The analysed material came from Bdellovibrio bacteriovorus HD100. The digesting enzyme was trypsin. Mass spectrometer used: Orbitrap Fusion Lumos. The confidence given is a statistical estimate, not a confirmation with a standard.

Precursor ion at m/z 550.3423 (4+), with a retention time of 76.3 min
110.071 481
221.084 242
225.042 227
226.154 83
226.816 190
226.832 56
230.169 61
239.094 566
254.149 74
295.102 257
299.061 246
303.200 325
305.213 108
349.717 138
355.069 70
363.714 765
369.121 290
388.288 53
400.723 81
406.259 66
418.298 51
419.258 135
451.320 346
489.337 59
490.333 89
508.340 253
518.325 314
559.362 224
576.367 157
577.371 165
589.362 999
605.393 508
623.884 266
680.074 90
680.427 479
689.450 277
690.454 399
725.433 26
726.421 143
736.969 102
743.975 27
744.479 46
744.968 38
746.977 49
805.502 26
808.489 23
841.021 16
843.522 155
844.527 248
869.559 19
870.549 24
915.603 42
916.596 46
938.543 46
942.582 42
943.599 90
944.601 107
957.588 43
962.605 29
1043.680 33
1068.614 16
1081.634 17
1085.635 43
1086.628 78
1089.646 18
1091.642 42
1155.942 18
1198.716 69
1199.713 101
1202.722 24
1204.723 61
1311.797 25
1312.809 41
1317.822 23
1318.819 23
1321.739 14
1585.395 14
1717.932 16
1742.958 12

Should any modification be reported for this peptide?
Yes, record a TMTpro tag on the N-terminus, a TMTpro tag on K10 and a TMTpro tag on K11.

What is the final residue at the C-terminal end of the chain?
Lysine [K].

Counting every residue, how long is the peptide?
A total of 11 residues.

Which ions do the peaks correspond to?
  451.320 y1
  559.362 y4²⁺
  623.884 y5²⁺
  680.427 y6²⁺
  736.969 y7²⁺
  805.502 y8²⁺
  841.021 y9²⁺
  419.258 b1
  518.325 b2
  589.362 b3
  726.421 b4
  363.714 b4²⁺
  1081.634 b7
  490.333 a2
  110.071 imm. H
  305.213 intact tag

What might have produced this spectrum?
(+304.21)-NVAHILESFK(+304.21)K(+304.21)
Assignment confidence: 0.99

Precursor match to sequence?
Computed m/z 550.3424, giving -0.2 ppm error.

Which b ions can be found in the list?
b1, b2, b3, b4 and b7.

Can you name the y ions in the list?
y1, y4, y5, y6, y7, y8 and y9.

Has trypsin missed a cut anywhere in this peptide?
1, located after K10.